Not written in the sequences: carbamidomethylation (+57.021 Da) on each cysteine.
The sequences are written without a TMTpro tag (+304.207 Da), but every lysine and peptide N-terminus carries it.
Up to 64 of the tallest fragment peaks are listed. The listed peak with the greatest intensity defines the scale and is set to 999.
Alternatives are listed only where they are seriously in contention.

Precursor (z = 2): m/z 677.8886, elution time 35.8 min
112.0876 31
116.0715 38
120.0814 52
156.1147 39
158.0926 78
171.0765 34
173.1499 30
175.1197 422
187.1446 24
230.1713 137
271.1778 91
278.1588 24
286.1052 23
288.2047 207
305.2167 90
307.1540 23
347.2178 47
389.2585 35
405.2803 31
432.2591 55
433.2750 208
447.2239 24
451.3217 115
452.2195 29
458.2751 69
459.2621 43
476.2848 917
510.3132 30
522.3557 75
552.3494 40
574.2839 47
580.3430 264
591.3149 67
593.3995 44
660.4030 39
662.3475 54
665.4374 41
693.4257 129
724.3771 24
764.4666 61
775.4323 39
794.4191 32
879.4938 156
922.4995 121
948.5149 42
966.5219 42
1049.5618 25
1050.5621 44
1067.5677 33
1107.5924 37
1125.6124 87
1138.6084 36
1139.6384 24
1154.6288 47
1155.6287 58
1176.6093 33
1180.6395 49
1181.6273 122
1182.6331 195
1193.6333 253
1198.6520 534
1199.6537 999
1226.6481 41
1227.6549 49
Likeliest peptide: QFIADSTLR (high, 99%)
Mods: only the fixed ones | Theoretical neutral mass: 1353.7577 Da | Mass error: +3.6 ppm | Bond coverage: 8 of 8 | Protein match: Protein bassoon (Bsn, O88737) | Species: Mus musculus
Annotation: y4 = 476.2848; y1 = 175.1197; b2 = 580.3430; b1 = 433.2750; y2 = 288.2047; b5 = 879.4938; b3 = 693.4257; y8 = 922.4995; y2-NH3 = 271.1778; intact tag = 305.2167; y1-NH3 = 158.0926; y4-H2O = 458.2751; y5 = 591.3149; b4 = 764.4666; y6 = 662.3475; immonium F = 120.0814; b8 = 1180.6395; y5-NH3 = 574.2839; b7-NH3 = 1050.5621; y4-NH3 = 459.2621; b6-H2O = 948.5149; b6 = 966.5219; a3 = 665.4374; a2 = 552.3494; y7 = 775.4323; b7 = 1067.5677; a1 = 405.2803; immonium R-NH3 = 112.0876; b7-H2O = 1049.5618; int(FIAD) = 447.2239

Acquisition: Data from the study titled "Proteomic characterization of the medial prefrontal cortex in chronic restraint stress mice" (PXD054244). The sample under study is from Mus musculus. The sample: material: medial prefrontal cortex. The digest was prepared with trypsin. For these measurements the instrument was Orbitrap Fusion Lumos.